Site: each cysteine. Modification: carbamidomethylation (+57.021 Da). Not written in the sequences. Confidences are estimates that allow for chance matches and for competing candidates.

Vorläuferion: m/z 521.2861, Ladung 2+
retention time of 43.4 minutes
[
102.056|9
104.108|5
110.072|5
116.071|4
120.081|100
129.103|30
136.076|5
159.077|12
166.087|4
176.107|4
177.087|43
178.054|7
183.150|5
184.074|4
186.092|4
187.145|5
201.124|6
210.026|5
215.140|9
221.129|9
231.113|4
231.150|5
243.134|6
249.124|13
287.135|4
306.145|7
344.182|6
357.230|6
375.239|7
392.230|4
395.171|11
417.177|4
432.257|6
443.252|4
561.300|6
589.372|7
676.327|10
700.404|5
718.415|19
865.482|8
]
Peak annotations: 177.087 y2 +TG, 375.239 b3 +KFV, 589.372 b5 +TL, 718.415 b6 +E, 865.482 b7 +F, 159.077 y2-H2O, 306.145 y3-H2O, 357.230 b3-H2O, 700.404 b6-H2O, 187.145 internal TL-CO, 201.124 internal VT, 215.140 internal TL, 221.129 internal FT-CO, 231.113 internal FT-H2O, 243.134 internal LE, 249.124 internal FT, 344.182 internal TLE, 443.252 internal VTLE, 102.056 E immonium, 120.081 F immonium
Proposed sequence: KFVTLEFTG (confident)
Modified residues: none | Matched intensity: 68% | Bonds covered: 4 of 8 | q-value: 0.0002 | Measured neutral mass: 1040.558 Da | Order not fixed by the main ion series: K1-V3, T4-L5, T8-G9

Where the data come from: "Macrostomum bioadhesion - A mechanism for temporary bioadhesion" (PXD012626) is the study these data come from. Species of origin: Macrostomum lignano. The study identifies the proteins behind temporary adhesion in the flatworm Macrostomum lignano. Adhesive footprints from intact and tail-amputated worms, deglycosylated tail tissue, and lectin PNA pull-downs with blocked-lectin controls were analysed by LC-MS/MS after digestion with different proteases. For digestion, Lys-N was used. MS instrument: Q Exactive | fragmentation: HCD.